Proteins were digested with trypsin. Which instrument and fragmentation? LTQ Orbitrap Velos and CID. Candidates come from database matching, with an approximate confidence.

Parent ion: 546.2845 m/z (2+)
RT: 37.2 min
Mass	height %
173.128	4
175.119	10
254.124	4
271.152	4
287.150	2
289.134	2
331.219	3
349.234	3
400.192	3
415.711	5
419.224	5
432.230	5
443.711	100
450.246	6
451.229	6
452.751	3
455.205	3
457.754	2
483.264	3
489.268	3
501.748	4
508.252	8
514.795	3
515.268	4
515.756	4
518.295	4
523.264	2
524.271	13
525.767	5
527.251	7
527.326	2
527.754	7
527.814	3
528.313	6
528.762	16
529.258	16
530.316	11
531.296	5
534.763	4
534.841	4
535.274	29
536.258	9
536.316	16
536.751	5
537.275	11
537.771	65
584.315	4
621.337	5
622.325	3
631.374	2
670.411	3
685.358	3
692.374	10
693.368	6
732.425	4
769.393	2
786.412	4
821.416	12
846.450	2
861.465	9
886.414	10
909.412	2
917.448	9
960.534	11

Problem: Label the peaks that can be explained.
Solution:
mz,ion
175.119,y(1)
508.252,y(4)
621.337,y(5)
692.374,y(6)
821.416,y(7)
489.268,y(8)^2
271.152,b(2)
400.192,b(3)
584.315,b(5)
685.358,b(6)
786.412,b(7)
917.448,b(8)
289.134,y(2)-NH3
254.124,b(2)-NH3
537.275,parent-H2O^2
537.771,parent-NH3^2

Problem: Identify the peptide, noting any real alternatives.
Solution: NRQ(deam)AITTMR (confident, 99%)

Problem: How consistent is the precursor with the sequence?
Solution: The deviation from the calculated m/z of 546.2849 is -0.8 ppm.

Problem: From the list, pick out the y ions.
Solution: y1, y4, y5, y6, y7 and y8.

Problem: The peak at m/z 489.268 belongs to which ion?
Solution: The ion y(8)^2 gives the peak at m/z 489.268; it corresponds to the last 8 residues (RQAITTMR), charge 2+.

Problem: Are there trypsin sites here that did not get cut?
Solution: 1, C-terminal to R2.